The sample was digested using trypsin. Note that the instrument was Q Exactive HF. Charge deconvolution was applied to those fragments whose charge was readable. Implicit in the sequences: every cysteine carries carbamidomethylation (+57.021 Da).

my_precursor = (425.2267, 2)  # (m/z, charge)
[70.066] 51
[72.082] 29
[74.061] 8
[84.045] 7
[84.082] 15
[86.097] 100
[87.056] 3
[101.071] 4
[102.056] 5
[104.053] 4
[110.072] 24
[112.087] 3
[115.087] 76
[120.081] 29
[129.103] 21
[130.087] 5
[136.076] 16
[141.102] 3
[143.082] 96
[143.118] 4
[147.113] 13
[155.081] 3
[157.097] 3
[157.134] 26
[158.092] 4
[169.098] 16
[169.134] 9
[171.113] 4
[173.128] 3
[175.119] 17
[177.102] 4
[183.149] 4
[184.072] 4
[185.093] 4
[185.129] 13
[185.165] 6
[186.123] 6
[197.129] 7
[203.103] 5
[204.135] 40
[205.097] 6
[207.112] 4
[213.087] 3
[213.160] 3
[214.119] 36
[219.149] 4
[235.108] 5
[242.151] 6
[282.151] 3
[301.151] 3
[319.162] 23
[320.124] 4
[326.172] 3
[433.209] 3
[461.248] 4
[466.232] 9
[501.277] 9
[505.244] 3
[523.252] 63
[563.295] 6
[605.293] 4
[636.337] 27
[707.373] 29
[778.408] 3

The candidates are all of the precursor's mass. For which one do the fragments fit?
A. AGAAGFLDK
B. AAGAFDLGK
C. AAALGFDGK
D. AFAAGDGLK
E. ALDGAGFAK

The answer is C, AAALGFDGK. A count of matched b and y ions gives 2 for A, 5 for B, 10 for C, 2 for D and 3 for E.

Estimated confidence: 99%
Peak identities:
* 86.097 = imm. L/I
* 143.082 = b(2)+
* 115.087 = a(2)+
* 523.252 = y(5)+
* 204.135 = y(2)+
* 214.119 = b(3)+
* 120.081 = imm. F
* 707.373 = y(7)+
* 636.337 = y(6)+
* 157.134 = int AL-CO
* 319.162 = y(3)+
* 129.103 = y(1)-H2O+
* 84.082 = imm. K-NH3
* 185.129 = int AL
* 147.113 = y(1)+
* 466.232 = y(4)+
* 242.151 = int ALG
* 186.123 = a(3)+
* 205.097 = int GF
* 130.087 = y(1)-NH3+
* 177.102 = int GF-CO
* 320.124 = int GFD
* 143.118 = int LG-CO
* 171.113 = int LG
* 301.151 = y(3)-H2O+
* 778.408 = y(8)+
* 505.244 = y(5)-H2O+
* 433.209 = int LGFD